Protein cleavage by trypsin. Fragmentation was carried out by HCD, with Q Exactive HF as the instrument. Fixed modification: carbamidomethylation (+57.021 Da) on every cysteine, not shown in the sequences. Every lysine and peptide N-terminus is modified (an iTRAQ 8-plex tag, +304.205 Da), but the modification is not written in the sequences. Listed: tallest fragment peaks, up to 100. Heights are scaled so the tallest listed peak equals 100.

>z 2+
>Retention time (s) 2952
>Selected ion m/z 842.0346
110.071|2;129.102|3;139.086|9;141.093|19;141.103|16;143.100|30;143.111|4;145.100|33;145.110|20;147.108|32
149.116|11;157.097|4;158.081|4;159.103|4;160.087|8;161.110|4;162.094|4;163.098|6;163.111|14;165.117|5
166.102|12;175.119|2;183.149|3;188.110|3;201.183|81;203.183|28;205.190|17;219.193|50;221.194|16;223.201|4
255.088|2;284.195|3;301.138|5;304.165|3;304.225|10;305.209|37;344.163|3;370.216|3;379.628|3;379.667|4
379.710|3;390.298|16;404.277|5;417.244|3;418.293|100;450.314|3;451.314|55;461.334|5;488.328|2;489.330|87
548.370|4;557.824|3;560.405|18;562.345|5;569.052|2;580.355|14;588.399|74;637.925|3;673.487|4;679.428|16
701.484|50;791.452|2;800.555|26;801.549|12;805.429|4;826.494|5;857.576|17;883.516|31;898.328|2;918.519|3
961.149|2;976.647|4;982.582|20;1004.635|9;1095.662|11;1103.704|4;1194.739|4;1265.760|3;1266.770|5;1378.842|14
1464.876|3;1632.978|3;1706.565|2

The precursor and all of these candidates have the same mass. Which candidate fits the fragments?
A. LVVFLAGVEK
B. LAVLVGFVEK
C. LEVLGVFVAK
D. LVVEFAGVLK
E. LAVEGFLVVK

Option B. Matched b and y ions: 7 for A, 17 for B, 3 for C, 3 for D and 7 for E.

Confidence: very high
Assigned peaks:
- 451.314: y1
- 580.355: y2
- 679.428: y3
- 826.494: y4
- 883.516: y5
- 982.582: y6
- 1095.662: y7
- 1194.739: y8
- 1265.760: y9
- 418.293: b1
- 489.330: b2
- 588.399: b3
- 701.484: b4
- 800.555: b5
- 857.576: b6
- 1004.635: b7
- 1103.704: b8
- 562.345: y2-H2O
- 390.298: a1
- 461.334: a2
- 560.405: a3
- 673.487: a4
- 976.647: a7
- 129.102: int VG-CO
- 157.097: int VG
- 284.195: int AVL
- 304.165: int VGF
- 417.244: int LVGF
- 305.209: cleaved tag